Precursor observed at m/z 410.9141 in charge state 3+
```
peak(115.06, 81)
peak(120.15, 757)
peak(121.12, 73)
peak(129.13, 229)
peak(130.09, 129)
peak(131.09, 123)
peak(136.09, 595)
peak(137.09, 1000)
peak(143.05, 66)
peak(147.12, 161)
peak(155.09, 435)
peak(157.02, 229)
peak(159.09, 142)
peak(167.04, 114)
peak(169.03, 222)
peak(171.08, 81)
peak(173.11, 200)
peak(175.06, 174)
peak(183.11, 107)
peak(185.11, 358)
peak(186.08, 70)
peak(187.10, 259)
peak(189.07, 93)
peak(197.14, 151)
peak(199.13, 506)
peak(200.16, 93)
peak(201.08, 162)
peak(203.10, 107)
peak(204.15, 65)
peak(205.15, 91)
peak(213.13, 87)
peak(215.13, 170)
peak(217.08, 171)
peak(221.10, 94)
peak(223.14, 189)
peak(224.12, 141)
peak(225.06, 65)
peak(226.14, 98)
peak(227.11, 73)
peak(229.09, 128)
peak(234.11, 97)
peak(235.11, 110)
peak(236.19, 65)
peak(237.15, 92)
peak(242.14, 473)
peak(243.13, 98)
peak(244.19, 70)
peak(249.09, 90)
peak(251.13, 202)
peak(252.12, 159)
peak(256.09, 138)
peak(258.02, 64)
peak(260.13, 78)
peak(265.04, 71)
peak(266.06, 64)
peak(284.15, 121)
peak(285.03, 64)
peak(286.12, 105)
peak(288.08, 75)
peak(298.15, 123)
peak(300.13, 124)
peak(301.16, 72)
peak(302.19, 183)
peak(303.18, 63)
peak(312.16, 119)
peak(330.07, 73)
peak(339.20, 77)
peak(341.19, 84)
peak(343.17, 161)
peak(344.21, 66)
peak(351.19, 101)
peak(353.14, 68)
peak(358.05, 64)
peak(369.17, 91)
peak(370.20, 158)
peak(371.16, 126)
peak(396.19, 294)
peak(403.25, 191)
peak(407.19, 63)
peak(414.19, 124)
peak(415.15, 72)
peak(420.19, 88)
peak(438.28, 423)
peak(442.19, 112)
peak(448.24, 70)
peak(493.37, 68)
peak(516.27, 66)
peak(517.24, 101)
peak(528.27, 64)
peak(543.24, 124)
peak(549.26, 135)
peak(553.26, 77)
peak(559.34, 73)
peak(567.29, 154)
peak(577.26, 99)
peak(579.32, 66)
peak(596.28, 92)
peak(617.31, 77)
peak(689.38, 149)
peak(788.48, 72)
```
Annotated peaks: no ion series assigned
Likeliest peptide: no confident match
Measured neutral mass: 1229.720 Da

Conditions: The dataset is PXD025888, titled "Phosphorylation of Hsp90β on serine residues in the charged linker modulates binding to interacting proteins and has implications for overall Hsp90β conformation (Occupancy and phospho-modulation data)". Origin (species): Homo sapiens. Spectra were acquired on Orbitrap Fusion. MS2 resolution: low (0.5 m/z tolerance).